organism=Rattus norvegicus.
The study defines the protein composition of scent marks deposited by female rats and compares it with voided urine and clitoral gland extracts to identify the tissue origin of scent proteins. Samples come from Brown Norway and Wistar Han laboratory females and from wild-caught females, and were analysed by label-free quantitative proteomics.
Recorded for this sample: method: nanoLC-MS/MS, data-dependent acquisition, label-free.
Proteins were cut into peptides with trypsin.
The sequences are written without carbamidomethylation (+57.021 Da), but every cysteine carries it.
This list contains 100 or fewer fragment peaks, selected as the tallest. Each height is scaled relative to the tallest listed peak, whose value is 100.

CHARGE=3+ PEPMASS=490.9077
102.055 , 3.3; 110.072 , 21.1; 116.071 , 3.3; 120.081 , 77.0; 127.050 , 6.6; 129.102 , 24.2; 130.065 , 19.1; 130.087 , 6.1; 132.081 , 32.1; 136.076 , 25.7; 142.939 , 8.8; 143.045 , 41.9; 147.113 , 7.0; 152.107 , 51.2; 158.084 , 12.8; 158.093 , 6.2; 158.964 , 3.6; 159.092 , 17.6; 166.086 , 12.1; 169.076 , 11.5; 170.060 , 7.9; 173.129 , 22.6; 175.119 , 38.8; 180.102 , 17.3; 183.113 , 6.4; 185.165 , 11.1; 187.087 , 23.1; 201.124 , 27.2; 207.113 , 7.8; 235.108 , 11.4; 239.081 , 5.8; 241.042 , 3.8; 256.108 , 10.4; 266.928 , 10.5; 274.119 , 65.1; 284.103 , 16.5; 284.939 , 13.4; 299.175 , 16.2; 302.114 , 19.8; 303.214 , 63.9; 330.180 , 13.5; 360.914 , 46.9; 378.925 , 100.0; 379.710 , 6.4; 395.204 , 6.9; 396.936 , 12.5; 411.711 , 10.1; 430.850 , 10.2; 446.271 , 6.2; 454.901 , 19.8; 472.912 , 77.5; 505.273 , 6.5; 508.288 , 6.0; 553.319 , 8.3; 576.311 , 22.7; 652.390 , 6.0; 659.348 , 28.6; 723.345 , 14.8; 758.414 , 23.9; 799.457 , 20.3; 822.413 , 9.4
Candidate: DWFSIVM(+15.99)ASDKR
ID confidence: 99%
Molecular formula: C65H99N17O20S
Precursor mass error: +2.7 ppm
Bond coverage: 7 of 11
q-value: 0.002
Termini: one end was not made by the enzyme
Residues the ladder does not order: D1-W2, F3-I5, S9-D10
Marked peaks:
* 120.081 = imm F
* 158.093 = y1-17
* 159.092 = imm W
* 175.119 = y1
* 274.119 = a2
* 284.103 = b2-18
* 302.114 = b2
* 303.214 = y2
* 379.710 = y7-64^2
* 411.711 = y7^2
* 505.273 = y4
* 576.311 = y5
* 659.348 = y6-64
* 723.345 = y6
* 758.414 = y7-64
* 822.413 = y7